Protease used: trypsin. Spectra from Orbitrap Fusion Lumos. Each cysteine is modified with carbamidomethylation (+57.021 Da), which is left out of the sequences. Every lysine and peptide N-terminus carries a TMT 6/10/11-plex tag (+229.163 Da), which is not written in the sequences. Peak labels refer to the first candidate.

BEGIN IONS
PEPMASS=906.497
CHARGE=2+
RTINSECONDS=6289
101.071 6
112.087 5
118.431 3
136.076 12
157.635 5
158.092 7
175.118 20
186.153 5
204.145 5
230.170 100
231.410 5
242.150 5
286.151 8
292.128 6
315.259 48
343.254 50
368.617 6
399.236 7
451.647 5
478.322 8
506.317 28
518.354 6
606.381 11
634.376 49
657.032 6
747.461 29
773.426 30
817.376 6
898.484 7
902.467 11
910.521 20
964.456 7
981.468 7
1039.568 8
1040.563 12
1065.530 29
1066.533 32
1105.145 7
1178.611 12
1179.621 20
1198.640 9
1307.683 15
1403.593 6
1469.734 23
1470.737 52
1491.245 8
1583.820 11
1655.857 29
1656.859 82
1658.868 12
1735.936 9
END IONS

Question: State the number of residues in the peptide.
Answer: It contains 13 residues.

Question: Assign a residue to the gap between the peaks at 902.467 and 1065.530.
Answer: The residue mass of tyrosine (Y) is 163.063, which matches the gap of 163.063.

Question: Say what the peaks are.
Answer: y1 175.118, y7 773.426, y8 902.467, y9 1065.530, y10 1178.611, y12 1469.734, b1 343.254, b2 506.317, b3 634.376, b4 747.461, b5 910.521, b6 1039.568, y1-NH3 158.092, y2-NH3 286.151, y3-NH3 399.236, b8-H2O 1179.621, a1 315.259, a2 478.322, a3 606.381, int. QI 242.150, int. YQ 292.128, Imm-Q 101.071, Imm-R-NH3 112.087, Imm-Y 136.076, whole tag 230.170, y9 iso1 1066.533

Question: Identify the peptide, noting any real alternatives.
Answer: IYQIYEGTAQIQR
Reliability: very high, 99%

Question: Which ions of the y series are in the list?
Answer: y1, y7, y8, y9, y10 and y12.

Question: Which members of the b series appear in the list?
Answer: b1, b2, b3, b4, b5 and b6.

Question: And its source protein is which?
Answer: Medium-chain specific acyl-CoA dehydrogenase, mitochondrial (ALDH1A3, A0ABI7Y1A1), residues 456 to 468.